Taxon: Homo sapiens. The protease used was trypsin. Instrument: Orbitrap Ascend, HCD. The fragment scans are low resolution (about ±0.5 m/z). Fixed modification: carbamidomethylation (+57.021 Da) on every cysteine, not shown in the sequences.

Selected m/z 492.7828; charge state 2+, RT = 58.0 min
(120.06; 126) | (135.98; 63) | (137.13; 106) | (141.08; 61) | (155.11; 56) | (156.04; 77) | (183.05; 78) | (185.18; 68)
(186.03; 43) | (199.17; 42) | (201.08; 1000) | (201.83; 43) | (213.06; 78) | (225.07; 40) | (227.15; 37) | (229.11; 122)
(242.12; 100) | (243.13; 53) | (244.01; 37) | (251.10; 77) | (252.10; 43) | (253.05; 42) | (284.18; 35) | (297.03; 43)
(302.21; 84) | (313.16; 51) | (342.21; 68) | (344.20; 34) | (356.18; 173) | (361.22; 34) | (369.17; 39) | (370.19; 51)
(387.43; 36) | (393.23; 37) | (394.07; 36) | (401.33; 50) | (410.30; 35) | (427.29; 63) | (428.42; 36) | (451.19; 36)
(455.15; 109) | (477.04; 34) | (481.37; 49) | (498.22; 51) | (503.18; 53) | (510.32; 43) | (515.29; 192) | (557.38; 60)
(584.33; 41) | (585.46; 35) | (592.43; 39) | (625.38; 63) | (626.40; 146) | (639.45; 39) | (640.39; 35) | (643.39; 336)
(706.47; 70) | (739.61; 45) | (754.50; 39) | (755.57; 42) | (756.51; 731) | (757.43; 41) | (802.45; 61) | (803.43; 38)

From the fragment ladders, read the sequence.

Precursor at m/z 492.7828 and 2+, hence neutral mass 983.551 Da.

y series, C-terminal residue first, counted from water plus a proton (19.018):
y ion 155.11: +136.09 = an unread stretch
y ion 302.21: +147.10 = F
y ion 401.33: +99.12 = V
y ion 515.29: +113.96 = N
y ion 643.39: +128.10 = K/Q
y ion 756.51: +113.12 = L/I
Intact peptide (MH+) less the final y ion: 228.05 = maybe D + L/I, or E + V, or M + P, or N + N; order not shown

b series, read from the N-terminus, beginning at a proton (1.007):
b2 229.11: +228.10 = maybe D + L/I, or E + V, or M + P, or N + N; order not shown
b3 342.21: +113.10 = L/I
b5 584.33: +242.12 = maybe E + L/I, or K/Q + N; order not shown
The whole peptide (MH+ - H2O) lies 382.22 above the last b ion, matching an unread stretch

What the steps support is <gap 228.10>L(K/Q)NVF<gap 136.09>; they leave the rest open. L stands for leucine or isoleucine, which have the same mass.

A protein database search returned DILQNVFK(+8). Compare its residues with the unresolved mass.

The gap of 228.10 is DI, calculated 228.111.
The gap of 136.09 is K(+8), calculated 136.109.
Peptide mass: 983.553 Da (calculated).

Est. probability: 0.99
Ions assigned:
ion	m/z
y1	155.11
y2	302.21
y3	401.33
y4	515.29
y5	643.39
y6	756.51
b2	229.11
b3	342.21
b5	584.33
y1-H2O	137.13
y2-H2O	284.18
y5-NH3	626.40
a2	201.08
immonium F	120.06
y6 iso1	757.43